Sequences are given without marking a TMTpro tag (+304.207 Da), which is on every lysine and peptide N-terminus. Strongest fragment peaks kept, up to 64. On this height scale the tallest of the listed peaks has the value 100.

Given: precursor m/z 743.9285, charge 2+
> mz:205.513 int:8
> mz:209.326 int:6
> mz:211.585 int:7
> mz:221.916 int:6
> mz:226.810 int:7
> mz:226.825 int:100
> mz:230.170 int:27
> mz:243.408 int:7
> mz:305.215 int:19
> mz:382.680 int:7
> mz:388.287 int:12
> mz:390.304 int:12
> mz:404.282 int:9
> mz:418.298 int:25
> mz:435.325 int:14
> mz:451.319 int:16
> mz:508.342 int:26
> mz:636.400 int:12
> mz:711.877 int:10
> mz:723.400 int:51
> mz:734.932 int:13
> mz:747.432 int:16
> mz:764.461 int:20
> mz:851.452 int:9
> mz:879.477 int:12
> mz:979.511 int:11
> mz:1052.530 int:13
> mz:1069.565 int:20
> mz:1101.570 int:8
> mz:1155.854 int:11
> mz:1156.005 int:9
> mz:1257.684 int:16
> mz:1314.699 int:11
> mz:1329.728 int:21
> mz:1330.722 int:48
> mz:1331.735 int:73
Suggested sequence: LW[Trp->Kynurenin]DQQGK, 0.90
Modifications: oxidation to kynurenine on W2
Monoisotopic mass: 1485.8437 Da
Share of listed intensity explained: 40%
Peak labels:
mz,ion
305.215,cleaved tag
390.304,a1
418.298,b1
451.319,y1
508.342,y2
636.400,y3
723.400,b3
734.932,precursor-H2O^2
747.432,y4-NH3
764.461,y4
851.452,b4
879.477,y5
979.511,b5
1052.530,y6-NH3
1069.565,y6

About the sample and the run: Digested with trypsin. Spectrometer: Orbitrap Fusion Lumos.